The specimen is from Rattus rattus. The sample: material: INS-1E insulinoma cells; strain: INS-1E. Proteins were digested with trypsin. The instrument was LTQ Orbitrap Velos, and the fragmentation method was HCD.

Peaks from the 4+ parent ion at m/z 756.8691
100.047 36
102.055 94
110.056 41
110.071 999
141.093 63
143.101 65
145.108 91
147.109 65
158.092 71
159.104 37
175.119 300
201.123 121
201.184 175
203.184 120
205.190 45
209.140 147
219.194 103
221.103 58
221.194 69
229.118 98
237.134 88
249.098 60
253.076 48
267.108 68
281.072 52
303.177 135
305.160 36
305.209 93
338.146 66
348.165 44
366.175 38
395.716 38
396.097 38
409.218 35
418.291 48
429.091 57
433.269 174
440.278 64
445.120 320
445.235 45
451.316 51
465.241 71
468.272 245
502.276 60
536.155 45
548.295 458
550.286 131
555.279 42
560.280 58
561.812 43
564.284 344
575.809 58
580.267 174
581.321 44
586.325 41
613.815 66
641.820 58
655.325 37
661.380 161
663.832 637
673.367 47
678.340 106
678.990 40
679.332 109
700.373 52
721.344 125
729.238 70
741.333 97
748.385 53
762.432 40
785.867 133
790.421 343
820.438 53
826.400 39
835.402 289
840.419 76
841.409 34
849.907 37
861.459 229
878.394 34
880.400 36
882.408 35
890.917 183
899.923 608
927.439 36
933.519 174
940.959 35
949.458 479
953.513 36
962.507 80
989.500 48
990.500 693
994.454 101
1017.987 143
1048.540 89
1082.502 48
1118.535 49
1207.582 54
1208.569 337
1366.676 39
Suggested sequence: [+304.2054]-QDLEAEHVEVEDTTLNRC[+57.0215]ATSFR
P(correct): 99%
Elemental formula: C119[13C]7H202N37[15N]O46S
Matched intensity: 69%
Bonds covered: 15 of 22
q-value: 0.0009
Protein: BolA-like protein 2 (Bola2, D4A9P7)
Position in protein: 14-36
Peak annotations: y1 +R (175.119), y3 +SF (409.218), y6 +C[+57.0215]AT (741.333), y11^2+ (663.832), y12^2+ +D (721.344), y13^2+ +E (785.867), y14^2+ +V (835.402), y15^2+ +E (899.923), y16^2+ +V (949.458), y17^2+ +H (1017.987), y17^3+ (678.990), y18^2+ +E (1082.502), y21^3+ +LEA (826.400), b1 +[+304.2054]-Q (433.269), b2 +D (548.295), b3 +L (661.380), b4 +E (790.421), b5 +A (861.459), b6 +E (990.500), b7^2+ +H (564.284), b8^2+ +V (613.815), b9^2+ +E (678.340), b12^2+ +VED (849.907), y1-NH3 (158.092), y2-NH3 (305.160), y7-NH3 (880.400), y8-NH3 (994.454), y10-H2O (1207.582), y10-NH3 (1208.569), y11-NH3^2+ (655.325), y15-H2O^2+ (890.917), b7-H2O^2+ (555.279), a4 (762.432), a6 (962.507), DL-CO internal (201.123), HV-CO internal (209.140), DL internal (229.118), HV internal (237.134), EH-H2O internal (249.098), EH internal (267.108), AEH internal (338.146), EHV-H2O internal (348.165), EHV internal (366.175), HVEV internal (465.241), immonium E (102.055), immonium H (110.071), cleaved tag (305.209)